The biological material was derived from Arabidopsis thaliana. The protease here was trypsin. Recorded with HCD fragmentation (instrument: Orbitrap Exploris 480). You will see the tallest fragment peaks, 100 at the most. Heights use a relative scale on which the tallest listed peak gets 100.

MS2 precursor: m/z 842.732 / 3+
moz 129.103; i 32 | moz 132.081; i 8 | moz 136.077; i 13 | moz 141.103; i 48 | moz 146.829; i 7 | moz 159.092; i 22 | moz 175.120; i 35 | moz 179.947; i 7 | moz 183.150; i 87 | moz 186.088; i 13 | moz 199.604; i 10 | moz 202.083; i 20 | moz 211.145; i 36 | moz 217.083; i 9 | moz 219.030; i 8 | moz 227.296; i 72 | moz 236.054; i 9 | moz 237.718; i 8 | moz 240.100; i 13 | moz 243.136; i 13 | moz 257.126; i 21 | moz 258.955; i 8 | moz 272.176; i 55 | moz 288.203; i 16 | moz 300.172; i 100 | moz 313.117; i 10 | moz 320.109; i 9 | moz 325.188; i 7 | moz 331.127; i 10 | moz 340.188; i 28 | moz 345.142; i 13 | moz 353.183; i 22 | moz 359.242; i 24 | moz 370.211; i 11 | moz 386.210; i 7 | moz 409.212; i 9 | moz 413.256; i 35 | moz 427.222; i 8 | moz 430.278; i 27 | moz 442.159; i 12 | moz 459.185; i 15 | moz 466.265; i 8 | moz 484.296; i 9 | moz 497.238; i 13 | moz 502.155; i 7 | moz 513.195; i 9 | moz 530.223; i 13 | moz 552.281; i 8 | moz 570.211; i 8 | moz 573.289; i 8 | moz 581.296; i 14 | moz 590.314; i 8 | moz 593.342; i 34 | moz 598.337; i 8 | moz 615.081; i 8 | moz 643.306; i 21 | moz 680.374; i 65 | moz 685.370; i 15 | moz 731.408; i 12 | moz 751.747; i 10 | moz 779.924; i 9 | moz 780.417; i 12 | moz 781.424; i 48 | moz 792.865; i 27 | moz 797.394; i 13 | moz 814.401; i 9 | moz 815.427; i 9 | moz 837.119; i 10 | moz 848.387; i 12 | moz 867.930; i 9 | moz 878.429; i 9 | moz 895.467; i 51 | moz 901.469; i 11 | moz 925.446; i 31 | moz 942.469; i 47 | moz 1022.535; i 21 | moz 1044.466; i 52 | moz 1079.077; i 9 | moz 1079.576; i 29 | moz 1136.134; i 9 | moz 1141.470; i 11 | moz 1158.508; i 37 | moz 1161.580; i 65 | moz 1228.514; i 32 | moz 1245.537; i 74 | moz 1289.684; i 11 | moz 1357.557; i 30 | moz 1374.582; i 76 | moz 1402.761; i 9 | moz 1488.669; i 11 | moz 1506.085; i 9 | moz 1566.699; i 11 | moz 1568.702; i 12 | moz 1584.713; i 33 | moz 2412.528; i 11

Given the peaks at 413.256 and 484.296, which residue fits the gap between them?
The gap equals 71.040 and corresponds to alanine (A), which has a residue mass of 71.037.

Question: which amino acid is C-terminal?
Arginine, i.e. R.

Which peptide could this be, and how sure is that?
LWLANSEQPIESNC(+45.99)NTSYAALR
Chance of being right: 0.99

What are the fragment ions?
136.08 = imm. Y; 159.09 = imm. W; 175.12 = y1; 183.15 = int. PI-28; 186.09 = int. AN; 202.08 = int. NS; 211.15 = int. PI; 217.08 = int. SE; 243.14 = int. IE; 272.18 = a2; 288.20 = y2; 300.17 = b2; 313.12 = int. NSE-18; 331.13 = int. NSE; 340.19 = int. PIE; 345.14 = int. SEQ; 359.24 = y3; 413.26 = b3; 427.22 = int. PIES; 430.28 = y4; 459.19 = int. NSEQ; 484.30 = b4; 593.34 = y5; 598.34 = b5; 680.37 = y6; 685.37 = b6; 781.42 = y7; 792.87 = y14^2; 797.39 = b7-17; 848.39 = y15-17^2; 895.47 = y8; 925.45 = b8-17; 942.47 = b8; 1044.47 = y9; 1141.47 = y10-17; 1158.51 = y10; 1228.51 = y11-17; 1245.54 = y11; 1357.56 = y12-17; 1374.58 = y12; 1566.70 = y14-18; 1584.71 = y14